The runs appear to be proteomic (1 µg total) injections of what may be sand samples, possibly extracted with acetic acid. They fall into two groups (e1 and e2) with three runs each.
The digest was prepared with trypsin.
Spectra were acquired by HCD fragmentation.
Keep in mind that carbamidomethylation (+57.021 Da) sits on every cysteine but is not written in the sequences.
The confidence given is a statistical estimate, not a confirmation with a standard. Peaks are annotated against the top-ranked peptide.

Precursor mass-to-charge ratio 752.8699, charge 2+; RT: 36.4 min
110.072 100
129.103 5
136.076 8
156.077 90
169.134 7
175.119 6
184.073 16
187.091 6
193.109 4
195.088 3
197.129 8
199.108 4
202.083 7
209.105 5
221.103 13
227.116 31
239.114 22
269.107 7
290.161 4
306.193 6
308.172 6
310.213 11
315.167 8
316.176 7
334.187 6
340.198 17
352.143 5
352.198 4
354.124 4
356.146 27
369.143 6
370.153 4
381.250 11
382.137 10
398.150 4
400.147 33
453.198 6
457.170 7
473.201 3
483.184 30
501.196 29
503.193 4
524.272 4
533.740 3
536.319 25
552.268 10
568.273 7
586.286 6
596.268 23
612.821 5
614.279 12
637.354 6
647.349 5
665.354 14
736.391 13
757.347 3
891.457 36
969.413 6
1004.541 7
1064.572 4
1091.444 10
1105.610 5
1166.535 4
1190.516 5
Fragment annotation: 110.072: imm(H) | 156.077: y1 | 169.134: internal-PV-CO | 197.129: internal-PV | 209.105: y2-H2O | 221.103: internal-HT-H2O | 227.116: y2 | 239.114: internal-HT | 269.107: internal-MH | 310.213: internal-PVL | 334.187: internal-HTI-H2O | 340.198: y3 | 352.143: internal-MHT-H2O | 352.198: internal-HTI | 356.146: internal-PEE | 370.153: internal-MHT | 381.250: internal-PVLA | 382.137: b3-H2O | 400.147: b3 | 453.198: internal-PEEP | 473.201: a4 | 483.184: b4-H2O | 501.196: b4 | 533.740: b9^2+ | 536.319: y5 | 552.268: internal-PEEPV | 586.286: a5 | 596.268: b5-H2O | 612.821: y11-H2O^2+ | 614.279: b5 | 647.349: y6-H2O | 665.354: internal-PEEPVL | 891.457: y8 | 969.413: b8 | 1004.541: y9
ID: MMHTIPEEPVLAH [almost certain, 99%]
Mods: none; Chemical formula: C66H105N17O19S2; Precursor mass error: +2.6 ppm; Explained intensity: 78%; Bonds covered: 8 of 12; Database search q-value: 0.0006; Peptide ends: one end was not made by the enzyme; Residues whose order the peaks leave open: M1-H3, P6-E8